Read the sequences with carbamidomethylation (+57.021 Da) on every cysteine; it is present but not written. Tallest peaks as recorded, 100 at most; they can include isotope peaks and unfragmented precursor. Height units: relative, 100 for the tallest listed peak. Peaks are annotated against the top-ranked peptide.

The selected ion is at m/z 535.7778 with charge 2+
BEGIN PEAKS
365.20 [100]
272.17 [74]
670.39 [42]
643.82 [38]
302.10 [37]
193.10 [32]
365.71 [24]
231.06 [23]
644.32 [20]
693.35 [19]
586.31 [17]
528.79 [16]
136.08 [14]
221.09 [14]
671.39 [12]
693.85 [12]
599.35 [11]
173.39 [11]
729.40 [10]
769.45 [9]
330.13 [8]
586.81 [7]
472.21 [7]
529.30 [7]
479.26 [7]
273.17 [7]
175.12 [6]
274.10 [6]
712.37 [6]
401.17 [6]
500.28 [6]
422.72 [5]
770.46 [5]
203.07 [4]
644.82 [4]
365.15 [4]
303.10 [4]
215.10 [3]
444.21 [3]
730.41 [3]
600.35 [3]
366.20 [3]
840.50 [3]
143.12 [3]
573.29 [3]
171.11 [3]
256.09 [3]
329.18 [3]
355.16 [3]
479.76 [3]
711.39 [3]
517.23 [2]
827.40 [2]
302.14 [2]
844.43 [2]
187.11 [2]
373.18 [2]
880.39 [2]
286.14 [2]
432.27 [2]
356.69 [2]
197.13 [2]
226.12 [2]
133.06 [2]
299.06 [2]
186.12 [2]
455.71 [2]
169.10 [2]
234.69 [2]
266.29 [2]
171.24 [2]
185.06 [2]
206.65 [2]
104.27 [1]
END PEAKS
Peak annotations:
175.12 y1 +R
272.17 y2 +P
500.28 y4 +LD
599.35 y5 +V
670.39 y6 +A
769.45 y7 +V
840.50 y8 +A
231.06 b2 +DD
302.10 b3 +A
401.17 b4 +V
472.21 b5 +A
203.07 a2
274.10 a3
373.18 a4
444.21 a5
273.17 y2 M+1
303.10 b3 M+1
600.35 y5 M+1
671.39 y6 M+1
770.46 y7 M+1
Peptide matches:
- DDAVAVLDPR | 0.99
Modified residues: none
Molecular formula: C45H75N13O17
Precursor mass error: +0.6 ppm
Cleavages seen: 7 of 9
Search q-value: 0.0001
Neutral mass: 1069.541 Da

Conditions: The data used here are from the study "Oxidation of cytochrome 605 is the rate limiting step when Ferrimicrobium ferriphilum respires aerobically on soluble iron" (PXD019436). The biological source of the sample is Ferrimicrobium acidiphilum DSM 19497. Conditions of this sample: run type: fraction series; strain: DSM 19497; material: cells; fraction: basic reverse phase fraction 04. Enzyme: trypsin. Note that the data were acquired on Orbitrap Fusion with HCD fragmentation.